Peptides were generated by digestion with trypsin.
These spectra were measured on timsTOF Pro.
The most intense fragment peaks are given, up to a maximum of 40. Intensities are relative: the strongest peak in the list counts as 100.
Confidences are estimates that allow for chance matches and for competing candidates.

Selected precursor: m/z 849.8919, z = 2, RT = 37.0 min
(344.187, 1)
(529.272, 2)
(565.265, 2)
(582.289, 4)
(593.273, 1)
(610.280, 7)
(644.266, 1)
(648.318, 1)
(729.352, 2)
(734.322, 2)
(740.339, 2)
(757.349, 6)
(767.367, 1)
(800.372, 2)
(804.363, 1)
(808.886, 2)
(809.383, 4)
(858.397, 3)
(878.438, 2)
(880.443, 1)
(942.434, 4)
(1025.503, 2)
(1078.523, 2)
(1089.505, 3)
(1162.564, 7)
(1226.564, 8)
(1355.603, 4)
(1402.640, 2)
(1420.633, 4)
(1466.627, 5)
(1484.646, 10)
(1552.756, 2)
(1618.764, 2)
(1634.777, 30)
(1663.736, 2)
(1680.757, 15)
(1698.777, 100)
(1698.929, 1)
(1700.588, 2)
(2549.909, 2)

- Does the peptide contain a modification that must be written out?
  Yes. To report: oxidation on M13.

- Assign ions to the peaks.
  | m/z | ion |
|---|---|
| 1698.777 | prec |
| 1484.646 | y12 |
| 1226.564 | y10 |
| 1162.564 | y10-CH4SO |
| 610.280 | b5 |
| 757.349 | b6 |
| 1466.627 | y12-H2O |
| 582.289 | a5 |
| 942.434 | y8 |
| 1355.603 | y11 |
| 1089.505 | y9 |
| 858.397 | b7 |
| 1025.503 | y9-CH4SO |
| 734.322 | y12-NH3++ |
| 529.272 | y5-CH4SO |
| 740.339 | y6 |
| 878.438 | y8-CH4SO |
| 729.352 | a6 |
| 593.273 | y5 |
| 344.187 | b3 |

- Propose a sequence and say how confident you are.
  TIEEHFTTFGNQM[Oxidation]K
Match confidence: 99%

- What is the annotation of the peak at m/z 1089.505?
  Ion y9 is the peak at m/z 1089.505: the last 9 residues (FTTFGNQMK), charge 1+.

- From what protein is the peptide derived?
  Apolipoprotein C Ia (APOC-Ia, A0A0S2MT00, Oncorhynchus mykiss), residues 26 to 39 (other genes whose proteins hold it: 2).

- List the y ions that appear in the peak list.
  y5, y6, y8, y9, y10, y11 and y12.